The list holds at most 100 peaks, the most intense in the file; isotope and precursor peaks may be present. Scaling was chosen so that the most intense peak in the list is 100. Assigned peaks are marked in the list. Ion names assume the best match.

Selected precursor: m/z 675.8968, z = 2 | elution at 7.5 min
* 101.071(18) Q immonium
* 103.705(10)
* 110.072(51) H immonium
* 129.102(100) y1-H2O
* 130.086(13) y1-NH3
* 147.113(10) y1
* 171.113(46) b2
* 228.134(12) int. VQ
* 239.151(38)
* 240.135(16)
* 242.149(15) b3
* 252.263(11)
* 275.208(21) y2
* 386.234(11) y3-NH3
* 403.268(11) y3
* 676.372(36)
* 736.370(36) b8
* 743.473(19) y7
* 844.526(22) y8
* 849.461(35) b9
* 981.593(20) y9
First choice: VAAQHTGAIVQKK - almost certain
Chemical formula: C59H103N19O17; Residues the ladder does not order: V1-A2, G7-A8

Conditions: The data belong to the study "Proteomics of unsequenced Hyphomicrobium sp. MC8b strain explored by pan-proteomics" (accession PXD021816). Sample source (organism): Hyphomicrobium sp. MC8b. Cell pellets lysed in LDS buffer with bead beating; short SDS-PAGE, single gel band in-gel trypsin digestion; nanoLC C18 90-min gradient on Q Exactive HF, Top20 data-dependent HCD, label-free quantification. Experimental condition: strain: MC8b; material: cells; medium: mineral minimal medium; time: exponential phase; genome: PRJEB40967. Protease for the digest: trypsin. These spectra were measured on Q Exactive HF.